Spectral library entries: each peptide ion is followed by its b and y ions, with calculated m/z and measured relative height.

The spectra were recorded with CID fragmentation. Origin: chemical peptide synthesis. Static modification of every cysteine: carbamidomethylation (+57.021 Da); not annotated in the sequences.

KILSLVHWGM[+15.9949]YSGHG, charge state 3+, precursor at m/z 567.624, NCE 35
213.098 1 y2
242.186 3 b2
270.120 1 y3
327.731 1 b6++
355.270 2 b3
357.152 15 y4
396.261 7 b7++
455.679 7 y8++
489.300 5 b8++
517.811 2 b9++
520.215 6 y5
524.209 15 y9++
573.743 2 y10++
630.285 6 y11++
654.455 7 b6
667.250 3 y6
672.860 1 b11++
673.801 24 y12++
716.376 2 b12++
724.272 13 y7
730.343 100 y13++
744.887 4 b13++
786.885 92 y14++
791.514 12 b7
910.351 14 y8
1047.410 5 y9

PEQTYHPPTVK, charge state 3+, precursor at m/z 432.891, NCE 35
147.113 7 y1
227.103 17 b2
246.181 2 y2
271.171 52 y5++
339.700 13 y6++
347.229 1 y3
355.161 12 b3
378.669 58 b6++
421.232 5 y7++
427.196 26 b7++
444.282 10 y4
456.209 4 b4
471.756 9 y8++
526.246 35 b9++
535.785 62 y9++
541.334 100 y5
575.780 19 b10++
600.306 43 y10++
619.272 15 b5
678.393 6 y6
756.331 24 b6
942.504 2 y8

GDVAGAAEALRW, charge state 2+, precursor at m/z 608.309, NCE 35
205.097 25 y1
272.124 4 b3
343.161 6 b4
361.198 31 y2
400.183 3 b5
471.220 13 b6
472.751 4 y9++
474.282 15 y3
506.265 72 b11++
522.285 4 y10++
542.257 12 b7
545.319 15 y4
579.799 12 y11++
671.299 10 b8
674.362 17 y5
742.337 15 b9
745.399 22 y6
816.436 6 y7
855.421 32 b10
873.458 19 y8
944.495 7 y9
1011.522 100 b11

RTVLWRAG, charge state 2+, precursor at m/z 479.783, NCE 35
147.076 2 y2
303.178 5 y3
328.698 7 b5++
357.224 10 b3
406.748 100 b6++
442.267 19 b7++
470.309 95 b4
489.257 10 y4
602.341 14 y5
656.388 31 b5
701.409 24 y6
802.457 40 y7
812.489 5 b6

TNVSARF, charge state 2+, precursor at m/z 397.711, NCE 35
166.086 6 y1
216.098 80 b2
290.166 3 y5++
315.166 52 b3
322.187 4 y2
347.188 3 y6++
393.224 19 y3
480.257 100 y4
579.325 90 y5
629.337 7 b6
693.368 2 y6

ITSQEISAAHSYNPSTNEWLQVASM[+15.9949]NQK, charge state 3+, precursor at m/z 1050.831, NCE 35
389.214 10 y3
397.197 2 y7++
430.230 3 b4
536.250 9 y4
559.272 22 b5
610.808 7 y10++
623.282 58 y5
672.356 4 b6
675.330 4 y11++
694.319 75 y6
701.833 4 b13++
732.351 5 y12++
750.360 3 b14++
759.388 2 b7
782.875 2 y13++
793.387 49 y7
826.391 3 y14++
830.425 4 b8
844.400 5 b16++
874.917 100 y15++
901.463 16 b9
921.446 53 y8
931.939 23 y16++
965.943 48 b18++
1013.470 15 y17++
1034.530 61 y9
1038.521 12 b10
1056.986 2 y18++
1058.982 7 b19++
1115.524 38 b20++
1125.553 13 b11
1161.034 11 y20++
1179.553 40 b21++
1196.553 7 y21++
1220.609 59 y10
1229.088 73 b22++
1240.069 33 y22++
1264.606 71 b23++
1288.617 23 b12
1296.611 4 y23++
1308.122 13 b24++
1349.652 9 y11
1361.132 4 y24++
1381.640 23 b25++
1402.660 59 b13
1425.162 7 y25++
1438.661 11 b26++
1463.695 13 y12
1499.713 2 b14
1502.691 18 b27++
1564.742 5 y13
1586.745 4 b15
1651.774 1 y14
1687.792 3 b16
1748.827 2 y15
1801.835 2 b17
1930.878 3 b18

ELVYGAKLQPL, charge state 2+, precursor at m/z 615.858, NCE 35
229.155 65 y2
243.134 12 b2
342.202 13 b3
357.213 2 y3
445.261 5 y8++
470.297 3 y4
494.795 9 y9++
501.785 3 b9++
505.266 7 b4
550.311 7 b10++
551.337 3 y10++
562.287 5 b5
598.392 26 y5
633.324 8 b6
669.429 15 y6
726.451 35 y7
761.419 3 b7
874.503 6 b8
889.514 54 y8
988.583 12 y9
1002.562 100 b9
1099.615 2 b10

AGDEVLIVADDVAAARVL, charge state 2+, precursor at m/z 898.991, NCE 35
387.271 13 y3
458.309 9 y4
472.204 3 b5
529.346 14 y5
585.288 9 b6
600.383 12 y6
698.372 15 b7
699.451 14 y7
777.448 9 y15++
783.910 100 b16++
797.440 33 b8
814.478 5 y8
833.444 62 b17++
834.962 17 y16++
863.473 5 y17++
868.477 17 b9
929.505 10 y9
983.504 4 b10
1000.542 16 y10
1098.531 3 b11
1099.611 16 y11
1197.600 10 b12
1212.695 7 y12
1268.637 15 b13
1325.779 3 y13
1339.674 10 b14
1410.711 17 b15
1566.812 3 b16

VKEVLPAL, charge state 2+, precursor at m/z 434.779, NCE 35
132.102 6 y1
203.139 3 y2
228.171 5 b2
300.192 98 y3
333.713 3 b6++
357.213 3 b3
369.231 15 b7++
385.245 7 y7++
413.276 49 y4
456.282 36 b4
569.366 100 b5
641.387 6 y6
666.419 4 b6
737.456 30 b7
769.482 2 y7